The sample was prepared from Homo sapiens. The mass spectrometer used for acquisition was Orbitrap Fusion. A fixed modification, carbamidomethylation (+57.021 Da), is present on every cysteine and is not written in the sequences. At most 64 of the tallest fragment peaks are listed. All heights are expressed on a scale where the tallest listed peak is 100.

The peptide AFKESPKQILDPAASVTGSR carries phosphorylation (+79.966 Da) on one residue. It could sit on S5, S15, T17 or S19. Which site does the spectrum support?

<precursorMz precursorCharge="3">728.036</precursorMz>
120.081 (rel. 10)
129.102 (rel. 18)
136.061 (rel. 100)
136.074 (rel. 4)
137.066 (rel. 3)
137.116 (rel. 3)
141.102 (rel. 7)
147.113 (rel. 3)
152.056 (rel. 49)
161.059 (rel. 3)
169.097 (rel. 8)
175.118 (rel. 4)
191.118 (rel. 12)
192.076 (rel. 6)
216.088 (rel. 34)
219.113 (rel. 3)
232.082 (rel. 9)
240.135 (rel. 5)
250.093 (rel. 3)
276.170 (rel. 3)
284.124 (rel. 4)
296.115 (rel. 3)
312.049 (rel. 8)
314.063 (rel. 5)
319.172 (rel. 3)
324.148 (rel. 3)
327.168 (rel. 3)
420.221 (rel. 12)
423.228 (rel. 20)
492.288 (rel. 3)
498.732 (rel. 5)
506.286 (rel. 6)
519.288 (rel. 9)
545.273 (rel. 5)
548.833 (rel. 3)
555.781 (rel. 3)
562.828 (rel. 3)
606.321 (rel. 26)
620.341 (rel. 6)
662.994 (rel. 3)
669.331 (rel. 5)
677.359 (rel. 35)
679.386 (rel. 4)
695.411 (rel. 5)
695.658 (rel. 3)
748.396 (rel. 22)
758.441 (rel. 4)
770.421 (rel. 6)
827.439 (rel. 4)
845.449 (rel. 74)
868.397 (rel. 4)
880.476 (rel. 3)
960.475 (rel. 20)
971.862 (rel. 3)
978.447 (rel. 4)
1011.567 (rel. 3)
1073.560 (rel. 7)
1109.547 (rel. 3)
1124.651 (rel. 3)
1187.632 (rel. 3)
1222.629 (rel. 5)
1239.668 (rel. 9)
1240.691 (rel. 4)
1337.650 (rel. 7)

The location is S5: AFKES[Phospho]PKQILDPAASVTGSR. Ion(s) y6 at 606.321, y7 at 677.359 and y9 at 845.449: match for S5, no match for S15. Take y6 at 606.321, y7 at 677.359 and y9 at 845.449: this evidence fits S5 and not T17. Take y6 at 606.321, y7 at 677.359 and y9 at 845.449: this evidence fits S5 and not S19.

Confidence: 0.99
Explained peaks:
120.081 imm. F
141.102 internal PA-CO
169.097 internal PA
175.118 y1
191.118 a2
219.113 b2
240.135 internal PAA
276.170 internal FK
284.124 internal DPA
319.172 y3
327.168 internal PAAS
420.221 y4
423.228 y9++
498.732 b8++
506.286 b9-H3PO4++
519.288 y5
545.273 b5-H3PO4
562.828 b10-H3PO4++
606.321 y6
620.341 b11-H3PO4++
669.331 b11++
677.359 y7
695.411 internal PKQILD
748.396 y8
827.439 y9-H2O
845.449 y9
868.397 b7
960.475 y10
978.447 b8-H2O
1011.567 b9-H3PO4
1073.560 y11
1109.547 b9
1124.651 b10-H3PO4
1222.629 b10
1239.668 b11-H3PO4
1240.691 b11-H3PO4 13C
1337.650 b11